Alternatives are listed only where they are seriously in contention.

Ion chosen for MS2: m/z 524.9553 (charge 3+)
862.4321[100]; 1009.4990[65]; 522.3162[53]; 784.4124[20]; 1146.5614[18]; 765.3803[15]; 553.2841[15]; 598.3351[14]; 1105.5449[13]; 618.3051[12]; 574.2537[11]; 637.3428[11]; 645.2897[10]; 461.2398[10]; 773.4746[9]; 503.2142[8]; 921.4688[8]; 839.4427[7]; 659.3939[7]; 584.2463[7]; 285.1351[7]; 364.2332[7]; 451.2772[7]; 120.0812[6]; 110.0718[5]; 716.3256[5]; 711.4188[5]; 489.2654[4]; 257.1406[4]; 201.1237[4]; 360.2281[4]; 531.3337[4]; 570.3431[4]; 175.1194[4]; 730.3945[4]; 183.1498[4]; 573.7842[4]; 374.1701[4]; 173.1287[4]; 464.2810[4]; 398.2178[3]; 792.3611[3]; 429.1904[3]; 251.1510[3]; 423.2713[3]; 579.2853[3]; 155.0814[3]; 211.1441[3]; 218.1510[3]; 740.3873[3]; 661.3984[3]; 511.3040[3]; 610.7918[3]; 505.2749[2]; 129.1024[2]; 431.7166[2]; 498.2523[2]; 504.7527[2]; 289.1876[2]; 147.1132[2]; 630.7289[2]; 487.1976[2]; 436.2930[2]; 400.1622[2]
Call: LSLLHFPFEEAAAK (secure)
Formula: C75H113N17O20; Calculated mass: 1571.8348 Da; Share of listed intensity explained: 56%; Backbone bonds with an ion: 11 of 13; Species: Toxoplasma gondii; Observed mass: 1571.844 Da
Fragment annotation:
147.1132  y1+
218.1510  y2+
289.1876  y3+
360.2281  y4+
489.2654  y5+
618.3051  y6+
765.3803  y7+
862.4321  y8+
431.7166  y8++
1009.4990  y9+
1146.5614  y10+
573.7842  y10++
201.1237  b2+
711.4188  b6+
129.1024  y1-H2O+
173.1287  a2+
251.1510  internal LH
257.1406  internal HF-CO
285.1351  internal HF
364.2332  internal LLH
374.1701  internal PFE
398.2178  internal LHF
503.2142  internal PFEE
511.3040  internal LLHF
574.2537  internal PFEEA
645.2897  internal PFEEAA
110.0718  imm(H)
120.0812  imm(F)
Further peaks fit a co-eluting peptide: GPVPLLSDVDPSHFDPLHR (4+, m/z 525.27): b2+ 155.0814, y1+ 175.1194, y4+ 522.3162, y5+ 637.3428, y6+ 784.4124, y7+ 921.4688

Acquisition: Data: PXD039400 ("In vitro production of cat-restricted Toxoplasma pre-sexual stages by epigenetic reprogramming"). Organisms in this study: Homo sapiens and Toxoplasma gondii RH. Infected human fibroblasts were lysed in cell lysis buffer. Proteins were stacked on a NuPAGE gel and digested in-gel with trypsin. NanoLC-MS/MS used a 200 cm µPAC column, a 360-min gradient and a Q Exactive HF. Sample details: strain: RH AP2XII-1 mAID / AP2XI-2 mAID; material: infected human foreskin fibroblast cells; genotype: AP2XII-1 and AP2XI-2 conditional double knockdown (auxin-inducible degron); treatment: indole-3-acetic acid (AP2 depletion); time: 48 h; medium: DMEM with 10% fetal bovine serum. Cleaved with trypsin. Data were collected on Q Exactive HF.